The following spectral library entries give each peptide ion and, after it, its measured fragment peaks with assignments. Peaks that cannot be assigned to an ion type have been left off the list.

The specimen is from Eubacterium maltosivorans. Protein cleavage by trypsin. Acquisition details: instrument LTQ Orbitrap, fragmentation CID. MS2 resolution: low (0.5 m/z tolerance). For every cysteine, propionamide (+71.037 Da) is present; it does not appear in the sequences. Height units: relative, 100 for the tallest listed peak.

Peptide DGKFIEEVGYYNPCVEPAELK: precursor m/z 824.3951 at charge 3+
1) 528.8: 100 = y9^2
2) 557.3: 30 = y5
3) 585.8: 18 = y10^2
4) 667.1: 14 = y11^2
5) 686.2: 52 = y6
6) 708.1: 40 = b12^2
7) 777.3: 29 = y13^2
8) 785.2: 24 = y7
9) 826.9: 68 = y14^2
10) 893.6: 23 = b15^2
11) 918.4: 36 = b8
12) 958.0: 44 = b16^2
13) 975.4: 21 = b9
14) 1056.4: 97 = y9
15) 1057.6: 26 = y9+i
16) 1106.7: 42 = b19^2
17) 1138.5: 23 = b10
18) 1301.4: 25 = b11
19) 1302.5: 19 = b11+i
20) 1415.4: 45 = b12
21) 1416.4: 28 = b12+i
Conf.: firm, 99%

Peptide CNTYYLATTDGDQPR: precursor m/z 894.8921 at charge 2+
1) 400.3: 64 = y3
2) 572.4: 90 = y5
3) 687.4: 100 = y6
4) 788.3: 64 = y7
5) 811.4: 12 = b6-18
6) 829.5: 24 = b6
7) 871.5: 31 = y8-18
8) 882.3: 21 = b7-18
9) 885.8: 98 = parent-18^2
10) 889.2: 36 = y8
11) 960.5: 63 = y9
12) 1073.7: 46 = y10
13) 1085.5: 15 = b9-17
14) 1102.5: 16 = b9
15) 1499.5: 21 = b13-18
16) 1517.5: 42 = b13
Conf.: firm, 99%

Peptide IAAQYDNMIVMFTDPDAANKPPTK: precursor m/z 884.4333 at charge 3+
1) 684.6: 5 = y6
2) 767.1: 13 = y14^2
3) 823.0: 15 = y22^3
4) 995.7: 10 = y18^2
5) 1038.5: 2 = y10
6) 1052.9: 24 = y19^2
7) 1119.4: 6 = b10
8) 1134.6: 100 = y20^2
9) 1198.7: 25 = y21^2
10) 1234.2: 28 = y22^2
Conf.: firm, 99%